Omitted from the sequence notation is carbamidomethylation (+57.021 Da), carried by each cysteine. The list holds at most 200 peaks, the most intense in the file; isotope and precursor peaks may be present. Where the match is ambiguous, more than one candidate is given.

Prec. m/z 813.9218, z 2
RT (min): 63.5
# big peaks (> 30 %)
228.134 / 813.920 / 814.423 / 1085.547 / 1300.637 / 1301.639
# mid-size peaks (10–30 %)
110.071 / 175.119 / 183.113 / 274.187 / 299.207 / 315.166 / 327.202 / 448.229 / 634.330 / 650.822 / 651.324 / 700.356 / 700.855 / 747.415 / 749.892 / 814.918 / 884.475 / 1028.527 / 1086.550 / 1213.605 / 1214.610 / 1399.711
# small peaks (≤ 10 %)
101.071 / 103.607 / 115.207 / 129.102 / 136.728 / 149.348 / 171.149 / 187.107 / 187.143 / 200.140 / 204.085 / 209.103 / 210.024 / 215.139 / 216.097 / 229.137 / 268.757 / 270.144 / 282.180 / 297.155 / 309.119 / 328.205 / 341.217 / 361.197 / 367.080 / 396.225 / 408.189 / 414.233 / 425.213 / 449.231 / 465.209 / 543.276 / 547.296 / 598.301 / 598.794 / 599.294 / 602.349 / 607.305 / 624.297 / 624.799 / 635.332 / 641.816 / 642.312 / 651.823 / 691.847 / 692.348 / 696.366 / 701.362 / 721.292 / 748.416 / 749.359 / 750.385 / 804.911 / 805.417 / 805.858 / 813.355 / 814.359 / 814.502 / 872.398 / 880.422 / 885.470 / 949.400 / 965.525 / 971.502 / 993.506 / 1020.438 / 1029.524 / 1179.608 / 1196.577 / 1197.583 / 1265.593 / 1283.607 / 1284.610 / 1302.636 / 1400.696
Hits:
1) GAVVSQGGSHLSVSWR (0.99)
Chemical formula: C70H111N23O22; Calculated monoisotopic mass: 1625.8274 Da; Backbone bonds with an ion: 14 of 15; Source protein: Lymphocyte antigen 9 (LY9, F7B2J9); Protein positions: 422-437; Precursor neutral mass: 1625.829 Da; Order taken from the database: G1-A2
Interpreted peaks: [(175.12, "y1"), (361.20, "y2"), (448.23, "y3"), (547.30, "y4"), (634.33, "y5"), (747.42, "y6"), (884.48, "y7"), (971.50, "y8"), (1028.53, "y9"), (1085.55, "y10"), (543.28, "y10²⁺"), (1213.61, "y11"), (607.31, "y11²⁺"), (1300.64, "y12"), (650.82, "y12²⁺"), (1399.71, "y13"), (700.36, "y13²⁺"), (749.89, "y14²⁺"), (228.13, "b3"), (327.20, "b4"), (414.23, "b5"), (880.42, "b10"), (993.51, "b11"), (1179.61, "b13"), (1196.58, "y11-NH3"), (598.30, "y11-H2O²⁺"), (598.79, "y11-NH3²⁺"), (1283.61, "y12-NH3"), (641.82, "y12-H2O²⁺"), (691.85, "y13-NH3²⁺"), (396.23, "b5-H2O"), (101.07, "a2"), (200.14, "a3"), (299.21, "a4"), (804.91, "precursor-H2O²⁺"), (813.92, "precursor²⁺"), (187.11, "internal VS"), (216.10, "internal SQ"), (297.16, "internal VSQ-H2O"), (315.17, "internal VSQ"), (425.21, "internal SHLS"), (110.07, "Imm-H"), (229.14, "b3 isotope"), (328.21, "b4 isotope"), (449.23, "y3 isotope"), (599.29, "y11-NH3²⁺ isotope"), (635.33, "y5 isotope"), (642.31, "y12-H2O²⁺ isotope"), (651.32, "y12²⁺ isotope"), (651.82, "y12²⁺ 2nd isotope"), (692.35, "y13-NH3²⁺ isotope"), (700.86, "y13²⁺ isotope"), (701.36, "y13²⁺ 2nd isotope"), (748.42, "y6 isotope"), (805.42, "precursor-H2O²⁺ isotope"), (814.42, "precursor²⁺ isotope"), (814.92, "precursor²⁺ 2nd isotope"), (1029.52, "y9 isotope"), (1086.55, "y10 isotope"), (1197.58, "y11-NH3 isotope"), (1214.61, "y11 isotope"), (1284.61, "y12-NH3 isotope"), (1301.64, "y12 isotope"), (1302.64, "y12 2nd isotope")]

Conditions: This one is from Equus caballus. The sample: material: pregnant mare serum gonadotropin product; product: company D. The enzyme used for digestion was trypsin. For these measurements the instrument was Q Exactive.